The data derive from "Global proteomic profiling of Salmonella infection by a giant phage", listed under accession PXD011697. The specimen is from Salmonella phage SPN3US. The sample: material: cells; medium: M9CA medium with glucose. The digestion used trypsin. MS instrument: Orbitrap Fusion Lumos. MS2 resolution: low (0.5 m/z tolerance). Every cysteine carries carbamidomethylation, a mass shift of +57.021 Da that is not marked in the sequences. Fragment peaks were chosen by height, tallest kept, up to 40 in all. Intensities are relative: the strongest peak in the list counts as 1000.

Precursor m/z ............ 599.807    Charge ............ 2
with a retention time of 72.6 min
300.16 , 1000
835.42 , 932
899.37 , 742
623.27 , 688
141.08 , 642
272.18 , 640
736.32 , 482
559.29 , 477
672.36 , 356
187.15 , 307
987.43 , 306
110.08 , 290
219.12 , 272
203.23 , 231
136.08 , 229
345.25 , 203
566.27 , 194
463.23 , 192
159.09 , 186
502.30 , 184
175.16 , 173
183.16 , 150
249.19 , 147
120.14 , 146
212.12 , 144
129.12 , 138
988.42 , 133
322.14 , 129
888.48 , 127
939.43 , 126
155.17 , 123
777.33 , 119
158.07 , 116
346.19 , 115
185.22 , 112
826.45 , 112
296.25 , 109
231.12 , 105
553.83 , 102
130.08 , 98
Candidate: LWYIGPM(ox)FR (very high, 99%)
Modified residues: oxidation on M7
Calculated monoisotopic mass: 1197.6005 Da
Intensity explained: 44%
Assigned peaks:
300.16 , 1000 "b2"
835.42 , 932 "?"
899.37 , 742 "y7"
623.27 , 688 "y5"
141.08 , 642 "?"
272.18 , 640 "a2"
736.32 , 482 "y6"
559.29 , 477 "?"
672.36 , 356 "?"
187.15 , 307 "?"
987.43 , 306 "?"
110.08 , 290 "?"
219.12 , 272 "?"
203.23 , 231 "?"
136.08 , 229 "imm Y"
345.25 , 203 "?"
566.27 , 194 "y4"
463.23 , 192 "b3"
159.09 , 186 "imm W"
502.30 , 184 "?"
175.16 , 173 "y1"
183.16 , 150 "?"
249.19 , 147 "?"
120.14 , 146 "imm F"
212.12 , 144 "?"
129.12 , 138 "?"
988.42 , 133 "?"
322.14 , 129 "y2"
888.48 , 127 "?"
939.43 , 126 "?"
155.17 , 123 "?"
777.33 , 119 "?"
158.07 , 116 "y1-NH3"
346.19 , 115 "?"
185.22 , 112 "?"
826.45 , 112 "?"
296.25 , 109 "?"
231.12 , 105 "?"
553.83 , 102 "?"
130.08 , 98 "?"